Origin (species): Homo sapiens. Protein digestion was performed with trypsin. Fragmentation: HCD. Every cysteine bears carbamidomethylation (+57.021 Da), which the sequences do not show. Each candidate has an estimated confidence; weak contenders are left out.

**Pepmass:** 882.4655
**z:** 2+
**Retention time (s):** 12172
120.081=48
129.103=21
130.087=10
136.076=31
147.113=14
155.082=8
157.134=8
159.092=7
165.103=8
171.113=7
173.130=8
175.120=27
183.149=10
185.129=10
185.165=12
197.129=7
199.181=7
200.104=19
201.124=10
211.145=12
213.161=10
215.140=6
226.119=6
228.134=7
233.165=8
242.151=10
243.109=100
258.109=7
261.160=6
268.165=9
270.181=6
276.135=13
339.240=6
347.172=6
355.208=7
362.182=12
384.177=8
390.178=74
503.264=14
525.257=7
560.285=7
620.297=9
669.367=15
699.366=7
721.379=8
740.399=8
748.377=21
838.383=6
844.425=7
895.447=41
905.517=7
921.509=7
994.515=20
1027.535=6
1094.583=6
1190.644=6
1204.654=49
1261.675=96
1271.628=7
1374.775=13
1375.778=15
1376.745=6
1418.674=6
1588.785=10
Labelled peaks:
ion	m/z
y1 +R	175.120
y7	748.377
y8 +F	895.447
y9 +V	994.515
y11 +PL	1204.654
y12 +G	1261.675
b2 +[+43.0058]-AQ	243.109
b3 +F	390.178
b4 +I	503.264
b5 +G	560.285
a3	362.182
int(GP)	155.082
int(IG)	171.113
int(PL-CO)	183.149
int(LV-CO)	185.165
int(LT-H2O)	197.129
int(PL)	211.145
int(LV)	213.161
int(LT)	215.140
int(NL)	228.134
int(FI-CO)	233.165
int(FI)	261.160
int(IGP)	268.165
int(QF)	276.135
F immonium	120.081
Candidates:
  [+43.0058]-AQFIGPLVFGGMNLTR (prob. 0.99)
Molecular formula: C80H126N22O21S
Matched intensity: 63%
Protein match: Phosducin-like protein 3 (PDCL3, Q9H2J4)
Location: 176-191
Protein's organism: Homo sapiens
Neutral mass: 1762.916 Da
Residues whose order the peaks leave open: A1-Q2, P6-L7, G10-T15